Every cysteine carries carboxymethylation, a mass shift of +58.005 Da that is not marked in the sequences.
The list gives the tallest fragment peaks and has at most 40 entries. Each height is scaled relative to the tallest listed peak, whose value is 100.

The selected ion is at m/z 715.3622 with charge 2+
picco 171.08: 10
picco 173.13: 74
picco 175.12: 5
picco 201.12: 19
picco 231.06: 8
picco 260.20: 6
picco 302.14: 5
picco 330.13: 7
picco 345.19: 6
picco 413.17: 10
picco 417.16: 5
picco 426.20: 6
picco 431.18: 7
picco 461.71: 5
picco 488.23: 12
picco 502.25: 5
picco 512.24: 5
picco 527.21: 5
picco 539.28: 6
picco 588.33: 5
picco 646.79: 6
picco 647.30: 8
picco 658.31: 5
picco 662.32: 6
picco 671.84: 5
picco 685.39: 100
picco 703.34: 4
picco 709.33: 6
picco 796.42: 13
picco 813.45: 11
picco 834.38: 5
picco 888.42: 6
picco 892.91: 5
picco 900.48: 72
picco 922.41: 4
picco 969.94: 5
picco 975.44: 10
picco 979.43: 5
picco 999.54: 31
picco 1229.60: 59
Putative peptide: SLDDVSQPAQELK
Confidence in the match: 99%
Elemental formula: C60H100N16O24; Error: +0.1 ppm; Share of listed intensity explained: 79%; Bonds covered: 8 of 12; Order not shown by the fragments: A9-E11, L12-K13
Peak annotations: a2 173.13, b2 201.12, int DD 231.06, y2 260.20, int DVS 302.14, int DDV 330.13, b4-H2O 413.17, int DDVS 417.16, int PAQE 426.20, b4 431.18, b5-H2O 512.24, int PAQEL 539.28, y5 588.33, y12^2 671.84, y6 685.39, y7-NH3 796.42, y7 813.45, y8 900.48, y9 999.54, y11 1229.60

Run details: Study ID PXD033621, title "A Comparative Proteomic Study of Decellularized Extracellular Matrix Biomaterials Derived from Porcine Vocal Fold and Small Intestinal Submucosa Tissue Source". The sample analysed here came from Sus scrofa. Conditions of this sample: material: small intestinal submucosa; treatment: decellularized (commercial). The peptides result from digestion with trypsin. The measurements were made on Orbitrap Fusion.